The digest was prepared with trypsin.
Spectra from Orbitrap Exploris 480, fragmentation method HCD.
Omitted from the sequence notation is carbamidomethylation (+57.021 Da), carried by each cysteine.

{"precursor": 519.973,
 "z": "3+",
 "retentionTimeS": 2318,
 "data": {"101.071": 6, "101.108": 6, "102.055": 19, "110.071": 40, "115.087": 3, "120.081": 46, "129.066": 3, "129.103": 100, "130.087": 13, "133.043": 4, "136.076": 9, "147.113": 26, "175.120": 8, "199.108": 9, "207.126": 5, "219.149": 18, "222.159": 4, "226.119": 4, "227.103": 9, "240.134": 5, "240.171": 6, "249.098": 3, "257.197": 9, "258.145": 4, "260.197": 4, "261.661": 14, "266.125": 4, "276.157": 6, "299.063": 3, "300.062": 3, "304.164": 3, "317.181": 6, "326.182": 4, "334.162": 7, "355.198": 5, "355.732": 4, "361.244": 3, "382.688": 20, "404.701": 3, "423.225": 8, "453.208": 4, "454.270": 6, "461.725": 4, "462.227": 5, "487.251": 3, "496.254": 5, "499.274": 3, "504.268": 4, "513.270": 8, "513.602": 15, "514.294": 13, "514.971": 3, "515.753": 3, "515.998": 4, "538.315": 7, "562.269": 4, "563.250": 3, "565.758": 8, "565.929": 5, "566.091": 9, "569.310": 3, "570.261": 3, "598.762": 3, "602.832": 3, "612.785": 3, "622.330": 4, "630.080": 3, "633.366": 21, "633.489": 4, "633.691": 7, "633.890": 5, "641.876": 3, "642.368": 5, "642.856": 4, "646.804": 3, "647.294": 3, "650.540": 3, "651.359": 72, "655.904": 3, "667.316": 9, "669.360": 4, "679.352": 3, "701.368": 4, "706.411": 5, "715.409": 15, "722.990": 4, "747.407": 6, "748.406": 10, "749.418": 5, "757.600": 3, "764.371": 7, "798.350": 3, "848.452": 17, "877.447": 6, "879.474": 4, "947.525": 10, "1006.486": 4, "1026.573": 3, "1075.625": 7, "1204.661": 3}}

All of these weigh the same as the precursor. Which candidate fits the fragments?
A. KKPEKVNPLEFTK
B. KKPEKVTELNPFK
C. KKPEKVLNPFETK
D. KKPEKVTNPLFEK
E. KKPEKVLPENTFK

It's D: KKPEKVTNPLFEK. For the b and y ions, the match counts are 13 for A, 14 for B, 13 for C, 19 for D and 13 for E.

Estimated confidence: near certain
Peak labels: b2(2+) = 129.103, y11(2+) = 651.359, imm(F) = 120.081, y1 = 147.113, y5 = 633.366, imm(E) = 102.055, y7 = 848.452, y12(2+) = 715.409, prec-NH3(3+) = 514.294, y1-NH3 = 130.087, y8 = 947.525, internal PE-CO = 199.108, b2 = 257.197, internal PE = 227.103, y3 = 423.225, y9(2+) = 538.315, y9 = 1075.625, y6 = 747.407, y5(2+) = 317.181, b2-NH3 = 240.171, y2 = 276.157, a1 = 101.108, b8-H2O(2+) = 454.270, internal KPE = 355.198, b12(2+) = 706.411, y2-H2O = 258.145, b6(2+) = 355.732, internal PEKVTN = 669.360, y11-NH3(2+) = 642.856, y10(2+) = 602.832, b11(2+) = 641.876, y10 = 1204.661